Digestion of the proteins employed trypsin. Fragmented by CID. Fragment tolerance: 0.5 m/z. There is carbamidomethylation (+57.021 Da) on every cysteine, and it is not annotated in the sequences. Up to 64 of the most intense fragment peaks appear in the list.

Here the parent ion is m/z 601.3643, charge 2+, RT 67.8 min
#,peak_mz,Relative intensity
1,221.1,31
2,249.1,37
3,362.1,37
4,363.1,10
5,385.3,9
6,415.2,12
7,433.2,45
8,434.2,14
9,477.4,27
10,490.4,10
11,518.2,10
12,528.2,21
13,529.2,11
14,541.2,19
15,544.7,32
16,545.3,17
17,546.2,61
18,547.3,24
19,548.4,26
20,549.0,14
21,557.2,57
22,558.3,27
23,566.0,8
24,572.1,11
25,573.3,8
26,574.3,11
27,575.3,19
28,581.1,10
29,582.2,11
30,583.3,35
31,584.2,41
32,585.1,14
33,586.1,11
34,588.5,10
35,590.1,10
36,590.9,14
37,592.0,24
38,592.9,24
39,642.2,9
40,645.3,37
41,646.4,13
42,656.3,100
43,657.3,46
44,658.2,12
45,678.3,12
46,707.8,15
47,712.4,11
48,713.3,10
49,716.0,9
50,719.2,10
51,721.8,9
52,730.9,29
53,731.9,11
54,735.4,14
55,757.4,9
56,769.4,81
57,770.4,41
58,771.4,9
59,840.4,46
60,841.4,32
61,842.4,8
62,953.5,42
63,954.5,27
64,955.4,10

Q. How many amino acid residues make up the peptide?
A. 11 amino acid residues.

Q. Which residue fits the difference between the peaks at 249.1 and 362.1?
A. A difference of 113.0 is observed; it matches leucine or isoleucine (L/I), residue mass 113.1.

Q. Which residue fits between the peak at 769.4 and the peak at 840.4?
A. The separation is 71.0, consistent with alanine (A) at residue mass 71.0.

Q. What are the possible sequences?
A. TFLAIVPDVVK 0.99

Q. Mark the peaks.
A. a2 (221.1), b2 (249.1), b3 (362.1), b3 13C (363.1), y7++ (385.3), b4-H2O (415.2), b4 (433.2), b4 13C (434.2), y9++ (477.4), b5-H2O (528.2), b5 (546.2), b5 13C (547.3), y5 (557.2), y5 13C (558.3), b6 (645.3), b6 13C (646.4), y6 (656.3), y6 13C (657.3), y7 (769.4), y7 13C (770.4), y8 (840.4), y8 13C (841.4), y9 (953.5), y9 13C (954.5)

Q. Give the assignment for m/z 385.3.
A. m/z 385.3: y7++, the last 7 residues (IVPDVVK), charge 2+.

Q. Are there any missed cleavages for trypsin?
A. No site was missed.

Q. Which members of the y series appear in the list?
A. y5, y6, y7, y8 and y9.